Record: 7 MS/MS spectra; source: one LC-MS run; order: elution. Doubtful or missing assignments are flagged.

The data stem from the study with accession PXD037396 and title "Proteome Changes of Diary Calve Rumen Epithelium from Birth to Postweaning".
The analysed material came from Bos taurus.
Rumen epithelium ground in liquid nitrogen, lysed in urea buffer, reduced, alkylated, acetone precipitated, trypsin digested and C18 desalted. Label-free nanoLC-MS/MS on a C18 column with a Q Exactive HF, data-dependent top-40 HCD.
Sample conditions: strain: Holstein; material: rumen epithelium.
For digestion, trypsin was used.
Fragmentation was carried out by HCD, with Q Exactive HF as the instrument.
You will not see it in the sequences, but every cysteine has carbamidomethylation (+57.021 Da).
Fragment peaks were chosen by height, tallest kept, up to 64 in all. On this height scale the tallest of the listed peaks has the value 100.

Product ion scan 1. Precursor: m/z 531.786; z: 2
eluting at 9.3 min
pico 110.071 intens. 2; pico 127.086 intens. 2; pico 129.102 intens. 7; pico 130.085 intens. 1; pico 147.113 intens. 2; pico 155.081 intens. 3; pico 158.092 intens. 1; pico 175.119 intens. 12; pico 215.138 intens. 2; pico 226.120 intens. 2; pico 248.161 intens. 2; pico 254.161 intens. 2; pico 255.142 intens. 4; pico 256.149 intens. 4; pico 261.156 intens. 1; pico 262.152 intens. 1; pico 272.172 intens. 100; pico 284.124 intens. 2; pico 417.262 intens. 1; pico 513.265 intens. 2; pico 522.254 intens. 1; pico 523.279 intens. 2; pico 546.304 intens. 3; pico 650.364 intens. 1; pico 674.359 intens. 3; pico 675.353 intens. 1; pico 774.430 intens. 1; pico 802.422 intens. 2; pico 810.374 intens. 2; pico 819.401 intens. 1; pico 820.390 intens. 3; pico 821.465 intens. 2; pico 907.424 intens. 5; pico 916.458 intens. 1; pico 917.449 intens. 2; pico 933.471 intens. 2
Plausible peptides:
  RFLEQQNK | strong, 85%
  none of these | very weak, 15%
Theoretical neutral mass: 1061.5618 Da | Neutral mass: 1061.557 Da
Peak annotations:
129.102	y1-H2O
130.085	y1-NH3
147.113	y1
261.156	y2
417.262	b3
523.279	precursor-NH3^2
546.304	b4
674.359	b5
774.430	a6
802.422	b6
916.458	b7

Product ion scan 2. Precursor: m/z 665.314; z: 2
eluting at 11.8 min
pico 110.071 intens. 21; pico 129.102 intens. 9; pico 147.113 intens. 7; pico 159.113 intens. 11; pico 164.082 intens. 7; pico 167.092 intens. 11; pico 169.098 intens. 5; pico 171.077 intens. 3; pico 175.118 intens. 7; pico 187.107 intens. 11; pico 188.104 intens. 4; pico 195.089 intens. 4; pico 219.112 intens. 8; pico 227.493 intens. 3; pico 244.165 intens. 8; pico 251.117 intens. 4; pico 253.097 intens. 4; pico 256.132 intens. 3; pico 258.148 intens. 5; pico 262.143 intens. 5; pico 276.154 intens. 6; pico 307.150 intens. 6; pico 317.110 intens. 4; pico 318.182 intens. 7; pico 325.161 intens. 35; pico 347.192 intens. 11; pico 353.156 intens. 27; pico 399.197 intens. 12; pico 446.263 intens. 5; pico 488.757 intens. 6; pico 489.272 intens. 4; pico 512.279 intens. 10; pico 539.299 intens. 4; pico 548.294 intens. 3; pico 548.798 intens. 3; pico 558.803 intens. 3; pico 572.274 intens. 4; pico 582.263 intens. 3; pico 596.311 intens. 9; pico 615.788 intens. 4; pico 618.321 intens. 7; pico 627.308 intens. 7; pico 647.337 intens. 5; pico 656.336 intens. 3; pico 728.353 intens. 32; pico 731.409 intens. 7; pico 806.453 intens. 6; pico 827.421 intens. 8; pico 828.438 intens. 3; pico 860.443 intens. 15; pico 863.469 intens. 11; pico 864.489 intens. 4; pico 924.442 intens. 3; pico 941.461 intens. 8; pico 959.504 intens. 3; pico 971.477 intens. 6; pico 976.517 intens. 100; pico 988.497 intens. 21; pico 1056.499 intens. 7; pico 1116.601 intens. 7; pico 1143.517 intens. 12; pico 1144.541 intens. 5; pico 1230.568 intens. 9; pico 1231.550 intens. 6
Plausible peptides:
  VSSDNVTDLHDK | moderate, 75%
  none of these | very weak, 25%
Neutral mass: 1328.613 Da
Peak annotations:
110.071	imm(H)
129.102	y1-H2O
147.113	y1
159.113	a2
169.098	b2-H2O
187.107	b2
256.132	b3-H2O
262.143	y2
317.110	SDN internal
399.197	y3
512.279	y4
572.274	y10^2
615.788	y11^2
627.308	y5
728.353	y6
827.421	y7
924.442	y8-NH3
941.461	y8
1056.499	y9
1143.517	y10
1230.568	y11

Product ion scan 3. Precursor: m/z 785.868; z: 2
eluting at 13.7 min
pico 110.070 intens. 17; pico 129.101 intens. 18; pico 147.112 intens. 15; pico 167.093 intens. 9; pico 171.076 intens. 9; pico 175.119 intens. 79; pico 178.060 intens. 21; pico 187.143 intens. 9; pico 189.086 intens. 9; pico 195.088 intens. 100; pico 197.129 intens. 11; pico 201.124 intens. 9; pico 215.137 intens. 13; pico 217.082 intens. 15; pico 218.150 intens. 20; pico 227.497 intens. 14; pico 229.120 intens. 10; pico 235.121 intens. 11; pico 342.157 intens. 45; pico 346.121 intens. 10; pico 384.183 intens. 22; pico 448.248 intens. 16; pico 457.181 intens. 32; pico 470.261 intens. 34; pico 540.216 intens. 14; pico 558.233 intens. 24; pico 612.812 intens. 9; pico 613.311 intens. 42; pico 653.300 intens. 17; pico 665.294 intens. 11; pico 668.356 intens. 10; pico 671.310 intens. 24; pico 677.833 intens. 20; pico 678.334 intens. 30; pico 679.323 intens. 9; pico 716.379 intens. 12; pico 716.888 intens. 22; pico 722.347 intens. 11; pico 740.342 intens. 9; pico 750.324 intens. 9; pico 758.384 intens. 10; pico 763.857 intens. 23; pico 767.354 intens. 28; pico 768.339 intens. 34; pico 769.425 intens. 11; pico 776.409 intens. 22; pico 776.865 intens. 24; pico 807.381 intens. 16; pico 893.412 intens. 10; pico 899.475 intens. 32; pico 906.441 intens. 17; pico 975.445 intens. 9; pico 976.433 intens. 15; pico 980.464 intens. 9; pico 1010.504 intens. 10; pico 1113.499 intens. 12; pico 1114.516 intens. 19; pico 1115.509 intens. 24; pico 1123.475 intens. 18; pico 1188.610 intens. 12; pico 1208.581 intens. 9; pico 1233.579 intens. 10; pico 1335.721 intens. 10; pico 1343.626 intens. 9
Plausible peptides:
  SEEYRVETQ[Deamidated]TATR | very strong, 99%
Theoretical neutral mass: 1569.7271 Da | Protein match: Alpha-2-macroglobulin like 1 (A2ML1, F1MB32) | Protein positions: 833-845 | Neutral mass: 1569.721 Da
Peak annotations:
175.119	y1
189.086	a2
217.082	b2
346.121	b3
448.248	y4
613.311	y10^2
665.294	b5
677.833	y11^2
678.334	y6
776.865	precursor-H2O^2
807.381	y7
893.412	b7
906.441	y8
976.433	b8-H2O
1123.475	b9
1208.581	y10-NH3

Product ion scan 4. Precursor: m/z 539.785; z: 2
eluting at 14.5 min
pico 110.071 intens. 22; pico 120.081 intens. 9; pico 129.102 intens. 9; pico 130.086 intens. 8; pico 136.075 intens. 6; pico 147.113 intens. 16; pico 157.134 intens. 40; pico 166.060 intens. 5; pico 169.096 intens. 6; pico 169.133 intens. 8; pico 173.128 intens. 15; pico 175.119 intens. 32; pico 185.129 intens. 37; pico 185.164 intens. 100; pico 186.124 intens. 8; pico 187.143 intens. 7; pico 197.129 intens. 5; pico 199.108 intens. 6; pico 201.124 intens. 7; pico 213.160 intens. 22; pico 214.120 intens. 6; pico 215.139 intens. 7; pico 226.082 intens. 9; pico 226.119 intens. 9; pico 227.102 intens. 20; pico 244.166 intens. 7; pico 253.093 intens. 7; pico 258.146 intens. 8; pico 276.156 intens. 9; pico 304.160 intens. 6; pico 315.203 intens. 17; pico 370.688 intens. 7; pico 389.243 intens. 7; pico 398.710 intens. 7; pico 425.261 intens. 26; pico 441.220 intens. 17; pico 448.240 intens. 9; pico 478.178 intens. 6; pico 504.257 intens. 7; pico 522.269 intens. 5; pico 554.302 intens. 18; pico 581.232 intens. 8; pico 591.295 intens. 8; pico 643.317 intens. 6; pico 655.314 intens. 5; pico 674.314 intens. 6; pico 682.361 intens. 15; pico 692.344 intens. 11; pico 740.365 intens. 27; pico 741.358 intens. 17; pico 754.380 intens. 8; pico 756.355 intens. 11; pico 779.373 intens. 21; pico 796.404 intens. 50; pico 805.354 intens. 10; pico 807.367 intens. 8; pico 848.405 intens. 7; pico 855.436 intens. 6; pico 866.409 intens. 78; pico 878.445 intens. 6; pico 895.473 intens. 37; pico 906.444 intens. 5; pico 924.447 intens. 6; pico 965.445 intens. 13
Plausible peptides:
  LVSSTSDLQ[Deamidated]K | very strong, 99%
Theoretical neutral mass: 1077.5554 Da | Protein match: Hydroxymethylglutaryl-CoA synthase, mitochondrial (HMGCS2, Q2KIE6) | Protein positions: 438-447 | Neutral mass: 1077.555 Da
Peak annotations:
129.102	y1-H2O
130.086	y1-NH3
147.113	y1
185.164	a2
213.160	b2
258.146	y2-H2O
276.156	y2
389.243	y3
504.257	y4
591.295	y5
692.344	y6
779.373	y7
848.405	y8-H2O
866.409	y8

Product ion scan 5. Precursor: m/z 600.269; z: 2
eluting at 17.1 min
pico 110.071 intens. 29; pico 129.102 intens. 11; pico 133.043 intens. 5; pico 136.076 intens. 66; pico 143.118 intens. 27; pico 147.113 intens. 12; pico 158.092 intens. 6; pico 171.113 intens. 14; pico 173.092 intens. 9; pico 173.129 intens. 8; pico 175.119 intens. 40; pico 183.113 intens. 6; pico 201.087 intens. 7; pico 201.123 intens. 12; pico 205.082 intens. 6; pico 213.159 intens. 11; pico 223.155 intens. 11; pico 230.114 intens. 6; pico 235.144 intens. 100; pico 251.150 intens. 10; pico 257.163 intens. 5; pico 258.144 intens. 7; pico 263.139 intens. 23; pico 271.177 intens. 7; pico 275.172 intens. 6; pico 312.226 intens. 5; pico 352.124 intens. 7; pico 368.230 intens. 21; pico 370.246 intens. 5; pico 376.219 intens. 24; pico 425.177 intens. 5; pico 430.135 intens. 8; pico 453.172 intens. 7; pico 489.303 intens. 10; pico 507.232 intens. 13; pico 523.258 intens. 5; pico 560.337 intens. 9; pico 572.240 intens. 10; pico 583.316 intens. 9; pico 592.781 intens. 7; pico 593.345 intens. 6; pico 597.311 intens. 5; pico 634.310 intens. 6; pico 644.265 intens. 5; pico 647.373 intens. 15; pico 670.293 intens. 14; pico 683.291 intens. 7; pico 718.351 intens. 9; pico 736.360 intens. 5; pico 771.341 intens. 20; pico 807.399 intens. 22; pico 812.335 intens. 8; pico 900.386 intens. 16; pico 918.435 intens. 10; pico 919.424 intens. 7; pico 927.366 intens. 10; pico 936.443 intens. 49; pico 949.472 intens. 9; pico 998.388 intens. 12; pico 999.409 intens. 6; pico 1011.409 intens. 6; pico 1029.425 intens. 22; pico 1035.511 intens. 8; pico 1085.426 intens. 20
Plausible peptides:
  ISADECSNFR as its M+1 isotope | strong, 90%
Theoretical neutral mass: 1197.5084 Da | Protein match: SPINK5 protein (SPINK5, A6QQG1) | Protein positions: 941-950 | Neutral mass: 1198.523 Da (M+1 peak)
Peak annotations:
133.043	imm(C(cam))
158.092	y1-NH3
173.129	a2
175.119	y1
183.113	b2-H2O
201.123	b2
523.258	y4
683.291	y5
812.335	y6
927.366	y7
998.388	y8
1085.426	y9

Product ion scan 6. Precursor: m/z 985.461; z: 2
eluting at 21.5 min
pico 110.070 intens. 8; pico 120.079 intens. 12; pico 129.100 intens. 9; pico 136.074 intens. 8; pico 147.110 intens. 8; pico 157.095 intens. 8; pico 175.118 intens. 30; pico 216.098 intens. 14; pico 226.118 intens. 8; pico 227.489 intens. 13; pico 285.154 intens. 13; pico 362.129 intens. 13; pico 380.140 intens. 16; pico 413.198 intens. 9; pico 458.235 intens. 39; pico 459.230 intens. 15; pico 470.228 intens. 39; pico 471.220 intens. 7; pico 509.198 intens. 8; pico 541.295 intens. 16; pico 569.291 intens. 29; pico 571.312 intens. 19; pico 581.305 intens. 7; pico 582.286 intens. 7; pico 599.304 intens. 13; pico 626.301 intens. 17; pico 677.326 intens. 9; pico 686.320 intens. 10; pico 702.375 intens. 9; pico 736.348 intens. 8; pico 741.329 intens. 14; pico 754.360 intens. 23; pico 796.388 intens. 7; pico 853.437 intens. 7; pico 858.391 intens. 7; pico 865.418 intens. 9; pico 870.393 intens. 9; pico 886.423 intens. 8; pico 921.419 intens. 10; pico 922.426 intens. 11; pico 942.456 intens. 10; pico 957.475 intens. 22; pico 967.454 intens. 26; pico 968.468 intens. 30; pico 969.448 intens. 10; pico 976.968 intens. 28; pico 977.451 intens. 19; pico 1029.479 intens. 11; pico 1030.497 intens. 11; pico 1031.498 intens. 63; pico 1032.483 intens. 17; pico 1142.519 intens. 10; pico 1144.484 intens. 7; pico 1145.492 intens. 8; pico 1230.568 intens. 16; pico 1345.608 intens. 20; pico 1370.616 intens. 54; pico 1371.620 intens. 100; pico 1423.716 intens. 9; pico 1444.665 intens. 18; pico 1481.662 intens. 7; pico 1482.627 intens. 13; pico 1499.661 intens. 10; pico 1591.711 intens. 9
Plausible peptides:
  VGVSQQPEDSQQDLPGER as its M+1 isotope | weak, 40%
  VGVSQQPEDSQ[Deamidated]QDLPGER | very weak, 20%
  VGVSQQPEDSQQ[Deamidated]DLPGER | very weak, 5%
  none of these | very weak, 35%
Neutral mass: 1968.907 Da (M+1 peak)
Peak annotations (best match):
129.100	a2
157.095	b2
175.118	y1
458.235	y4
571.312	y5
581.305	b6-H2O
582.286	b6-NH3
599.304	b6
741.329	y13-NH3^2
796.388	y7-H2O
922.426	b9-H2O
942.456	y8
1029.479	y9
1370.616	y12
1371.620	y12 isotope
1481.662	y13-NH3
1591.711	b15-NH3

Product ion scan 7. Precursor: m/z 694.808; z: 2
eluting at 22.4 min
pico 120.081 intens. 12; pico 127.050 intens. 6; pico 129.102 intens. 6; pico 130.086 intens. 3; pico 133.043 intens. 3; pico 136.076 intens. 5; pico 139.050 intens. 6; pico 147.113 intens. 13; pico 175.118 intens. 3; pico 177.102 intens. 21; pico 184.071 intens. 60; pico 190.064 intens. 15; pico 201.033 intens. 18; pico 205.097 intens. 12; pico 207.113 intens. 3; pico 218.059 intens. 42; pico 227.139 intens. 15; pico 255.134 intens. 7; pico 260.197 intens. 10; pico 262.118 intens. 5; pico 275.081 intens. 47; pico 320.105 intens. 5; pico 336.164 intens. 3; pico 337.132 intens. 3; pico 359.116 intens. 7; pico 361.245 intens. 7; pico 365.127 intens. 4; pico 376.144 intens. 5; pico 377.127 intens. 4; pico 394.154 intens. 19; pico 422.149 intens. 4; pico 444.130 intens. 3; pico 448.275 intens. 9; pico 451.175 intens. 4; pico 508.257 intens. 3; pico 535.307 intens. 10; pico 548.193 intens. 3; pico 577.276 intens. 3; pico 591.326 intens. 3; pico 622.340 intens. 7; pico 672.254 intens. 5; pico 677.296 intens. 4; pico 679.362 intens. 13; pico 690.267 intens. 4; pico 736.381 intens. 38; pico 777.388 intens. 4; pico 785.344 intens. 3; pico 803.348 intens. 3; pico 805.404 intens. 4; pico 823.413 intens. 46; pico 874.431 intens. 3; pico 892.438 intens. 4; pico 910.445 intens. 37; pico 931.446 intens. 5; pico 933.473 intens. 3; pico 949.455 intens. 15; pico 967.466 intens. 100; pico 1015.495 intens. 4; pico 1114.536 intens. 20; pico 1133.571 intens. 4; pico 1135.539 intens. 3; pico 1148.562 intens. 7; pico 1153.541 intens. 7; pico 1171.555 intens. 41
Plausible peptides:
  GCGFGSSGGSSSTIK | very strong, 99%
Theoretical neutral mass: 1387.6038 Da | Neutral mass: 1387.601 Da
Peak annotations:
120.081	imm(F)
129.102	y1-H2O
130.086	y1-NH3
133.043	imm(C(cam))
147.113	y1
177.102	GF-CO internal
190.064	a2
205.097	GF internal
218.059	b2
260.197	y2
262.118	GFG internal
275.081	b3
361.245	y3
365.127	CGF internal
394.154	a4
422.149	b4
448.275	y4
535.307	y5
548.193	b6-H2O
577.276	y13-H2O^2
622.340	y6
679.362	y7
736.381	y8
805.404	y9-H2O
823.413	y9
892.438	y10-H2O
910.445	y10
949.455	y11-H2O
967.466	y11
1114.536	y12
1153.541	y13-H2O
1171.555	y13